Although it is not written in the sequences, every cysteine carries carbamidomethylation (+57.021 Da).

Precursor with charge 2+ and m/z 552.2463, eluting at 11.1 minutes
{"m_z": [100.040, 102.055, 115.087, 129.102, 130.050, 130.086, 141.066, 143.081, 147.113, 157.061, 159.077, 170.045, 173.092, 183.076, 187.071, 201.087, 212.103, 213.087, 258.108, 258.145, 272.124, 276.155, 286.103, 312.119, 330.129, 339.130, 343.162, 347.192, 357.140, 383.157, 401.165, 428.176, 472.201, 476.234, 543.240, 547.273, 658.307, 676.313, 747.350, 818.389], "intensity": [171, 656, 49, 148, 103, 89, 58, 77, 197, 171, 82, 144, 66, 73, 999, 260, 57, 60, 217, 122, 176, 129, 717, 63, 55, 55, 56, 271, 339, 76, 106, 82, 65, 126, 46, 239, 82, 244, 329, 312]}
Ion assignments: 147.113 is y1 +K | 276.155 is y2 +E | 347.192 is y3 +A | 476.234 is y4 +E | 547.273 is y5 +A | 676.313 is y6 +E | 747.350 is y7 +A | 818.389 is y8 +A | 100.040 is b1 +(ac)-G | 157.061 is b2 +G | 286.103 is b3 +E | 357.140 is b4 +A | 428.176 is b5 +A | 129.102 is y1-H2O | 130.086 is y1-NH3 | 258.145 is y2-H2O | 658.307 is y6-H2O | 339.130 is b4-H2O | 258.108 is a3 | 543.240 is p-H2O^2 | 115.087 is internal-AA-CO | 143.081 is internal-AA | 159.077 is internal-GE-CO | 173.092 is internal-EA-CO | 183.076 is internal-EA-H2O | 187.071 is internal-GE | 201.087 is internal-EA | 272.124 is internal-EAA | 312.119 is internal-EAE-H2O | 330.129 is internal-EAE | 343.162 is internal-AAEA | 401.165 is internal-EAAE | 102.055 is imm E
ID: (ac)-GGEAAEAEAEK (99%)
PTMs: acetylation on the N-terminus; Elemental formula: C44H70N12O21; Precursor mass error: +0.2 ppm

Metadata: Origin (species): Homo sapiens. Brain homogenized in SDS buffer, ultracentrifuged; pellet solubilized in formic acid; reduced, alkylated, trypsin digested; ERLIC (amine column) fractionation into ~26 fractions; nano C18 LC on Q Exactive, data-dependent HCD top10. Sample conditions: run type: fraction series; material: post-mortem brain tissue; clinical group: dementia; fraction: ERLIC fraction 19. Enzyme: trypsin. Dissociation method: HCD.